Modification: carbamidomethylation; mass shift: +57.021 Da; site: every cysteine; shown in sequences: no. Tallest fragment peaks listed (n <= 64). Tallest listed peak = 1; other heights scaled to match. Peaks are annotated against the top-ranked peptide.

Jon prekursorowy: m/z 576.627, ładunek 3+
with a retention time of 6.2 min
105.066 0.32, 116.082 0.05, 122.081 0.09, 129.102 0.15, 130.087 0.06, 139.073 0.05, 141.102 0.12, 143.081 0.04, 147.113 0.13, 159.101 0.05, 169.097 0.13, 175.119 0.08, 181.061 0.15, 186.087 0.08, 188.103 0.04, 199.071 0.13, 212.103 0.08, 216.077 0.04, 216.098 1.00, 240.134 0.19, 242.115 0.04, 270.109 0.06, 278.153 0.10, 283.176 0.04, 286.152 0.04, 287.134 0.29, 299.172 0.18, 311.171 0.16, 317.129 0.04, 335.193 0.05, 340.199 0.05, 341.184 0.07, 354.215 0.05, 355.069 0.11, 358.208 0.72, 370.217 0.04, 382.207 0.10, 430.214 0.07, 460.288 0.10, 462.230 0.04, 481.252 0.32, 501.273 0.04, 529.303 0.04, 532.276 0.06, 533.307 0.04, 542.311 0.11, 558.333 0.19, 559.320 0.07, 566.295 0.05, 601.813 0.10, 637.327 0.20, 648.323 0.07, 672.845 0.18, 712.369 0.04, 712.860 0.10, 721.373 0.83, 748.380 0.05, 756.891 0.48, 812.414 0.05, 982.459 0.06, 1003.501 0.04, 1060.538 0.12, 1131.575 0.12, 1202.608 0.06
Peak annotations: y1 +K = 147.113, y4 +QGK = 460.288, y10 = 1060.538, y11 +A = 1131.575, y11^2+ = 566.295, y12 +A = 1202.608, y12^2+ = 601.813, y13^2+ +A = 637.327, y14^2+ +A = 672.845, y15^2+ +P = 721.373, y15^3+ = 481.252, y16^2+ +A = 756.891, b2 +SQ = 216.098, b3 +A = 287.134, y1-18 = 129.102, y1-17 = 130.087, y15-18^2+ = 712.369, y15-17^2+ = 712.860, y16-17^2+ = 748.380, y17-17^2+ = 812.414, b2-17 = 199.071, b3-17 = 270.109, a2 = 188.103, internal AP-28 = 141.102, internal AA = 143.081, internal AP = 169.097, internal QG = 186.087, internal APA = 240.134, internal APAA = 311.171, internal PAAAA = 382.207
Matches:
  SQAPAAAAGNGEKDQGKK: very strong, 99%
PTMs: none
Theoretical neutral mass: 1726.8598 Da
Share of listed intensity explained: 63%
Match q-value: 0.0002
Residues the ladder does not order: S1-Q2, G9-D14, Q15-K17

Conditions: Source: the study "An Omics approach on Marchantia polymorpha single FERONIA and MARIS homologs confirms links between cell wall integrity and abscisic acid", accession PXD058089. This sample is of Marchantia polymorpha origin. Recorded for this sample: run type: fraction series; material: thallus with rhizoids; pooled conditions: Tak-1, Tak-2, Mpfer-1, Mpmri-1; extract: strong cation exchange fractionation; fraction: SCX fraction 6. Digestion was done with trypsin. Instrument = Q Exactive Plus; fragmentation = HCD.